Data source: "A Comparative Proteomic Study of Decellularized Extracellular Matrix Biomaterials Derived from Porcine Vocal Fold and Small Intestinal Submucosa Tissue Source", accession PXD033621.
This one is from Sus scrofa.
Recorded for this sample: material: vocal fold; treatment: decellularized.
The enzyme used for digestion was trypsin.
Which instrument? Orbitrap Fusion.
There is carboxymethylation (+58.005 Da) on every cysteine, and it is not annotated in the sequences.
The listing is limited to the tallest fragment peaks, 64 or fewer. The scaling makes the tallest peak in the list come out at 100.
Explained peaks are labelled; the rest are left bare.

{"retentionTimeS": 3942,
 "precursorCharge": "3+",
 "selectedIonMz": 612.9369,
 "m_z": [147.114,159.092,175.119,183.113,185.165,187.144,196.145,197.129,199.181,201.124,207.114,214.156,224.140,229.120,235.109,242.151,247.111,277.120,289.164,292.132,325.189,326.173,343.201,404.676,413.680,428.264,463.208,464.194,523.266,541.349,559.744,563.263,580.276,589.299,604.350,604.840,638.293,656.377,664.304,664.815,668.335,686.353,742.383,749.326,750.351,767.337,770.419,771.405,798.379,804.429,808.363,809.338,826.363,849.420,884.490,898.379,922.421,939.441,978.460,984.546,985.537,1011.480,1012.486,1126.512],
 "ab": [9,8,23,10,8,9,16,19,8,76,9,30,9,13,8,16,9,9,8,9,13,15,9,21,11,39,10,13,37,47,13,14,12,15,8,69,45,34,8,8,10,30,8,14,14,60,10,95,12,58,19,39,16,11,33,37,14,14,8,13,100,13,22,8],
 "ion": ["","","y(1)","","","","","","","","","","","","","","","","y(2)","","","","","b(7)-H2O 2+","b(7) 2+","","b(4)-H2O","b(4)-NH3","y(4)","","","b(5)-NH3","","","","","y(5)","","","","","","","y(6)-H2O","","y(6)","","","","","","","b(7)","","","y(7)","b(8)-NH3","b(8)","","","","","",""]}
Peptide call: QQSHVMDIMEDSFNR
Match probability: 99%
Molecular formula: C75H117N23O27S2
Share of listed intensity explained: 24%
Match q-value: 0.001
Neutral mass: 1835.789 Da
Stretches of unproven order: Q1-D7, S12-F13